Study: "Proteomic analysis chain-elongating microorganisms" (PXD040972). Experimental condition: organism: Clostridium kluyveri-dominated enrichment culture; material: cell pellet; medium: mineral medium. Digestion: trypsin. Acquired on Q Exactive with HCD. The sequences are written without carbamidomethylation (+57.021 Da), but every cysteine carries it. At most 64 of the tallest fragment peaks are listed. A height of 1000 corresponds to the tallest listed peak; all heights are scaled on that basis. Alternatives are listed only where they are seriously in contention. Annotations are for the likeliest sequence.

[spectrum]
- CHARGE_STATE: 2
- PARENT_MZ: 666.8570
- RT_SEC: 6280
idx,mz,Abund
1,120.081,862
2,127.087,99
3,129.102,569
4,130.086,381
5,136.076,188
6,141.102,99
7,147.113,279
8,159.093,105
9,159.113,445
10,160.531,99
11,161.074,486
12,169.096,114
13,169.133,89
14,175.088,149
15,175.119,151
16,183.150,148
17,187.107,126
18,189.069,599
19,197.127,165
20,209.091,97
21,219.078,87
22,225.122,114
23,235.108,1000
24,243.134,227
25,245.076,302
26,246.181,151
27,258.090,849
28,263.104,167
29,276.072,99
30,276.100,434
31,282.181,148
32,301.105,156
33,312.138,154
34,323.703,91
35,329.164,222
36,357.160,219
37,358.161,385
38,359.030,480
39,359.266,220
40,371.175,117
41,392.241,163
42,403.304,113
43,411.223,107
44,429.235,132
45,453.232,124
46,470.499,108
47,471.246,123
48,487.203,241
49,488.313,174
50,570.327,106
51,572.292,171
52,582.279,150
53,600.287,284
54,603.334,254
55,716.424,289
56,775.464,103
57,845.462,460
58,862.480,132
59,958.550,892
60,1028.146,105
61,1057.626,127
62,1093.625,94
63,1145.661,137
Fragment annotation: 147.11 is y1, 246.18 is y2, 359.27 is y3, 488.31 is y4, 603.33 is y5, 716.42 is y6, 845.46 is y7, 958.55 is y8, 1057.63 is y9, 189.07 is b2, 276.10 is b3, 129.10 is y1-H2O, 130.09 is y1-NH3, 258.09 is b3-H2O, 357.16 is b4-H2O, 161.07 is a2, 358.16 is int(ELN[+0.9840]), 429.24 is int(SVLE), 471.25 is int(LELN[+0.9840]), 487.20 is int(ELN[+0.9840]E)
Assignment: GMSVLELN[+0.9840]ELVK (confidence 99%)
Elemental formula: C58H101N13O20S | Precursor error: -0.9 ppm | Matched intensity: 47% | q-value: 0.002 | Order not shown by the fragments: G1-M2